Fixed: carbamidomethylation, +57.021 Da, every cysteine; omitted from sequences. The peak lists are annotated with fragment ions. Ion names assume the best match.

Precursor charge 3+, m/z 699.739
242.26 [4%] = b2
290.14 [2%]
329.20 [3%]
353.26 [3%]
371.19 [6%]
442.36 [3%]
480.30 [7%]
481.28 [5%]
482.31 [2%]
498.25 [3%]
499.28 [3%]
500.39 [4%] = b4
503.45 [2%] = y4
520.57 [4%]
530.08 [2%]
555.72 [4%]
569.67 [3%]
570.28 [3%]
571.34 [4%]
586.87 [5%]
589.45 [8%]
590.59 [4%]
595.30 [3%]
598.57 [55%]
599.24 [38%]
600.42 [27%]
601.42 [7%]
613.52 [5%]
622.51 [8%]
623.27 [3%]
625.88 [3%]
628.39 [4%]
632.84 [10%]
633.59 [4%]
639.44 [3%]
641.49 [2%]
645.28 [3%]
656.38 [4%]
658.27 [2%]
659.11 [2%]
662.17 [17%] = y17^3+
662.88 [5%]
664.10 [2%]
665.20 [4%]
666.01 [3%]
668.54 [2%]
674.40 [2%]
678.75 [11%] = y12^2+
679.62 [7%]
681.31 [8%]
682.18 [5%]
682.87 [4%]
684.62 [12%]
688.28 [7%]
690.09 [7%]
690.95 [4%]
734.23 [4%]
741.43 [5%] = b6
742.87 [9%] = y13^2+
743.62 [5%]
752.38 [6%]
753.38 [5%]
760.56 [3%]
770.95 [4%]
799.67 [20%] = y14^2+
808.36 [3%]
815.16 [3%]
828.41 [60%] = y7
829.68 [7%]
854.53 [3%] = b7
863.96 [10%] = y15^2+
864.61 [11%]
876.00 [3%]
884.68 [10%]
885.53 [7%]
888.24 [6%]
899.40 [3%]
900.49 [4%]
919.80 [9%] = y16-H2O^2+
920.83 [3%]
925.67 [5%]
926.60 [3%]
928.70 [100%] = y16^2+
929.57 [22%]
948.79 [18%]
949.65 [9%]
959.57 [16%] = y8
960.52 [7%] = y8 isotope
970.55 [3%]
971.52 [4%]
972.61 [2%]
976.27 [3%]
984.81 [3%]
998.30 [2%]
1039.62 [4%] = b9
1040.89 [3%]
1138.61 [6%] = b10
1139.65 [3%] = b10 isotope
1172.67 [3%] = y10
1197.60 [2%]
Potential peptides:
  LKEELQLANVMEVPRVTK - 99%
Modified residues: none; Elemental formula: C92H161N25O28S; Theoretical neutral mass: 2096.1664 Da; Order taken from the database: E12-P14, R15-K18

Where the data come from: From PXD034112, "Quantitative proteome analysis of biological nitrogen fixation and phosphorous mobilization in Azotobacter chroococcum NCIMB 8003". The digestion used trypsin. Acquired on Orbitrap Fusion with CID. Fragment m/z values are accurate only to about 0.5.